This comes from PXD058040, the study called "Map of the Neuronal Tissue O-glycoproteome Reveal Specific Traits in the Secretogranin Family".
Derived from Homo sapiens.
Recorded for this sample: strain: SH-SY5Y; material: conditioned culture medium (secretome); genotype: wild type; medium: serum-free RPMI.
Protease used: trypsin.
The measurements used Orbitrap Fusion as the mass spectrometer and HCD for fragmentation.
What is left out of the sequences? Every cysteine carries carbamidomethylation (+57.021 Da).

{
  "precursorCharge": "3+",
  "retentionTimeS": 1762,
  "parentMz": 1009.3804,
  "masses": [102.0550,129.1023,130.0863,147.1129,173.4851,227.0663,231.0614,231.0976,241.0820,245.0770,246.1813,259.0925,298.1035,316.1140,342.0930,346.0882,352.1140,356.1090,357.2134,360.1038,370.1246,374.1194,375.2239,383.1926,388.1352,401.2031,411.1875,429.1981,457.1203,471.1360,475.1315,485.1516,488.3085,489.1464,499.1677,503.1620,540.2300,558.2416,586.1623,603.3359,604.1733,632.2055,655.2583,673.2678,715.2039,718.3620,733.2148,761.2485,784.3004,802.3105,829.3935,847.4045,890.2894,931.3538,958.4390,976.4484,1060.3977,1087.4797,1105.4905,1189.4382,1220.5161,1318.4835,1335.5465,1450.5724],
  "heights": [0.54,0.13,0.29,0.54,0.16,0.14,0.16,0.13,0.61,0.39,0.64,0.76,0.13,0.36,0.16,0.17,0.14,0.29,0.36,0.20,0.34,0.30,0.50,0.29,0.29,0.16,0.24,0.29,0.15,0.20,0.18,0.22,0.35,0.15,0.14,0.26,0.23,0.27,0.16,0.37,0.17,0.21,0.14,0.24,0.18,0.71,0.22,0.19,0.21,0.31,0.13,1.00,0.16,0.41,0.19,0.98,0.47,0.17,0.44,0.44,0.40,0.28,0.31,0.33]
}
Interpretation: EN(deam)AIEDEEEEEEEDDDEEEDDLEVK (98%)
Source protein: Protein disulfide-isomerase A4 (PDIA4, P13667)
Taxon: Homo sapiens
Precursor neutral mass: 3025.119 Da
Residues whose order the peaks leave open: E1-N2
Fragment annotation: 847.40 -> y7 | 976.45 -> y8 | 259.09 -> int(EE) | 718.36 -> y6 | 246.18 -> y2 | 241.08 -> int(EE-H2O) | 147.11 -> y1 | 102.06 -> a1 | 375.22 -> y3 | 1060.40 -> b9 | 1105.49 -> y9 | 1189.44 -> b10 | 931.35 -> b8 | 1220.52 -> y10 | 245.08 -> b2 | 603.34 -> y5 | 357.21 -> y3-H2O | 316.11 -> b3 | 488.31 -> y4 | 370.12 -> int(EEE-H2O) | 1450.57 -> y12 | 802.31 -> b7 | 1335.55 -> y11 | 374.12 -> int(EDE) | 130.09 -> y1-NH3 | 356.11 -> int(EDE-H2O) | 388.14 -> int(EEE) | 429.20 -> b4 | 1318.48 -> b11 | 558.24 -> b5 | 503.16 -> int(EDEE) | 411.19 -> b4-H2O | 673.27 -> b6 | 540.23 -> b5-H2O | 784.30 -> b7-H2O | 360.10 -> int(EDD) | 958.44 -> y8-H2O | 475.13 -> int(EDDD) | 346.09 -> int(DDD) | 1087.48 -> y9-H2O | 231.06 -> int(DD) | 342.09 -> int(EDD-H2O) | 401.20 -> a4 | 489.15 -> int(EEDD) | 227.07 -> b2-H2O | 655.26 -> b6-H2O | 298.10 -> b3-H2O | 829.39 -> y7-H2O | 231.10 -> int(EE-CO) | 129.10 -> y1-H2O